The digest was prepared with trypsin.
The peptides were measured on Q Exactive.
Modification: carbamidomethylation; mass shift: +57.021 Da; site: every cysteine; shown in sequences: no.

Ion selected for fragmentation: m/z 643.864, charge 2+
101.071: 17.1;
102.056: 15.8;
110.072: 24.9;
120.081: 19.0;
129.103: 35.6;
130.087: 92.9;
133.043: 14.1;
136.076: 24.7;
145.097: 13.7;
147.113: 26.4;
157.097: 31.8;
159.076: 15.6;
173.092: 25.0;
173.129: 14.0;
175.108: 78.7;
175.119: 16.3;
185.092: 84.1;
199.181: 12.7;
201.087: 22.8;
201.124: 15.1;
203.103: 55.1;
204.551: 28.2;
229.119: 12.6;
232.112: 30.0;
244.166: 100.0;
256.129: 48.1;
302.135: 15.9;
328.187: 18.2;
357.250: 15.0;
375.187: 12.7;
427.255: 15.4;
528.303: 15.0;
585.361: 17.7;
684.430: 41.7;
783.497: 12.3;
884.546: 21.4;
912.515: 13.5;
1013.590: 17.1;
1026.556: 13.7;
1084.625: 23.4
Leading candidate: TTAETVVVEIPK
Assignment confidence: near certain
Modified residues: none | Chemical formula: C57H99N13O20 | Share of listed intensity explained: 74% | Bonds covered: 9 of 11
Marked peaks: y2+ (244.17), y1-NH3+ (130.09), b2-H2O+ (185.09), a2+ (175.11), b2+ (203.10), b3-H2O+ (256.13), y6+ (684.43), y1-H2O+ (129.10), y1+ (147.11), int(TA) (173.09), y10+ (1084.63), int(AE) (201.09), y8+ (884.55), int(VVE) (328.19), y5+ (585.36), y9+ (1013.59), int(TAE) (302.14), imm(E) (102.06), int(VVVE) (427.26), int(TV) (201.12), y3+ (357.25), int(TV-CO) (173.13), int(TA-CO) (145.10), int(VE) (229.12), y7+ (783.50)